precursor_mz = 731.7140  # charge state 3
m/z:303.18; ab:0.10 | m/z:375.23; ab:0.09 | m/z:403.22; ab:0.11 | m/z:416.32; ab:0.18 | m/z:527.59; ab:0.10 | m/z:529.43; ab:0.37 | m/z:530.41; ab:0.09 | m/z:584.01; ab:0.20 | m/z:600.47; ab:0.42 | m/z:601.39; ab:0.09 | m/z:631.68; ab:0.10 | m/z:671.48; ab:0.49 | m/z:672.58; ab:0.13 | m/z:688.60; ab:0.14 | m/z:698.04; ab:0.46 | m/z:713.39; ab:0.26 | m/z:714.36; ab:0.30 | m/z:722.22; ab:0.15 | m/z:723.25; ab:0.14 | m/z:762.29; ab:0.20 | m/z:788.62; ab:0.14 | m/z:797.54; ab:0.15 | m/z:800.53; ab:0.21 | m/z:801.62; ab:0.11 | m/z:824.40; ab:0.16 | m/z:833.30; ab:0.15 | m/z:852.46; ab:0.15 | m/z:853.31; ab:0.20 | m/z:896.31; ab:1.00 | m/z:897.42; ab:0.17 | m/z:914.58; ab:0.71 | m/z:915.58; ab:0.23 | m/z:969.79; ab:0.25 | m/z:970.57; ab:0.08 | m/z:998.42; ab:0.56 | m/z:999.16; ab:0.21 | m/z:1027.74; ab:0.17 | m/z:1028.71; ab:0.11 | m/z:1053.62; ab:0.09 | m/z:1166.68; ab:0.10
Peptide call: TPGFSGADLANLLNEAAILAGR and a sodium ion in place of a proton (+21.982 Da), position not fixed by the fragments
Confidence: good, 90%
Neutral mass: 2192.120 Da
Fragment annotation:
  896.31 y18^2+
  914.58 y9
  998.42 y20^2+
  671.48 y7
  600.47 y6
  529.43 y5
  969.79 y19^2+
  915.58 y9 isotope
  800.53 y8
  762.29 b15^2+
  584.01 b12^2+
  416.32 y4
  1027.74 y10
  797.54 b16^2+
  833.30 b17^2+
  852.46 y17^2+
  688.60 b14-18^2+
  788.62 y15^2+ or b16-18^2+
  672.58 y7 isotope
  801.62 y8 isotope
  1028.71 y10 isotope
  403.22 b4
  527.59 b11^2+
  303.18 y3
  1166.68 b12
  530.41 y5 isotope
  1053.62 b11
  601.39 y6 isotope
  375.23 a4

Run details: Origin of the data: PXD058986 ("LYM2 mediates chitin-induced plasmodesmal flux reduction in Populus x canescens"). Organism of origin: Populus tremula x Populus alba. Experimental condition: strain: INRA 717-1B4; material: leaf; extract: chitin bead affinity pull-down, SDS-PAGE gel slice in-gel tryptic digest. enzyme=trypsin. Mass spectrometer: LTQ Orbitrap Velos. Expect fragment mass errors of up to 0.5 m/z.